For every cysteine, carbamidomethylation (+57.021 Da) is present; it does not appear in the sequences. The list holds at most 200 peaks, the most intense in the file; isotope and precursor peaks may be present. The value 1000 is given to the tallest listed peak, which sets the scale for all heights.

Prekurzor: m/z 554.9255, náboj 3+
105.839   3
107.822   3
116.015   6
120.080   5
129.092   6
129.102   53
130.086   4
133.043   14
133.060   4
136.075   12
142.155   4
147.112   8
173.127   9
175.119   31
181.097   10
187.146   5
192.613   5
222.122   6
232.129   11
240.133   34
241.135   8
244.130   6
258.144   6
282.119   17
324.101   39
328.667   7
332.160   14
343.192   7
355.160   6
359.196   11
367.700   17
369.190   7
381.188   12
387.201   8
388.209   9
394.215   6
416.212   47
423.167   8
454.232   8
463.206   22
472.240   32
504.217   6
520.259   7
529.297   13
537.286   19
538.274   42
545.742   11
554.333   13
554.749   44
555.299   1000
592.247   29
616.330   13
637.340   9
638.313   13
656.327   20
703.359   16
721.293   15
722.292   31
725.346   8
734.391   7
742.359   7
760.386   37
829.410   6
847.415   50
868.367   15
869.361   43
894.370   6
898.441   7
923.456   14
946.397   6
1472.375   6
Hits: {"KDVEPSCSGSSLGPDK": "near certain, 99%"}
PTMs: only the fixed ones
Calculated mass: 1661.7567 Da
Neutral mass: 1661.755 Da
Matched peaks: y1-H2O = 129.102, y9 = 847.415, y4 = 416.212, y8 = 760.386, int. SLG-H2O = 240.133, b4 = 472.240, b6 = 656.327, y7 = 703.359, C(cam) immonium = 133.043, b6-H2O = 638.313, y6 = 616.330, y5 = 529.297, y3 = 359.196, y1 = 147.112, b4-H2O = 454.232, int. SLG-H2O iso1 = 241.135, b3 = 343.192, y8-H2O = 742.359, b6(2+) = 328.667, y10(2+) = 504.217, y9-H2O = 829.410, int. SLG = 258.144, b2 = 244.130, y1-NH3 = 130.086

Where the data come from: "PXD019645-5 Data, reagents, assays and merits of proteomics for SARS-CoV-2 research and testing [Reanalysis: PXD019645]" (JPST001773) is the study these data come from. Digested with trypsin. Instrument of acquisition: Orbitrap Fusion Lumos.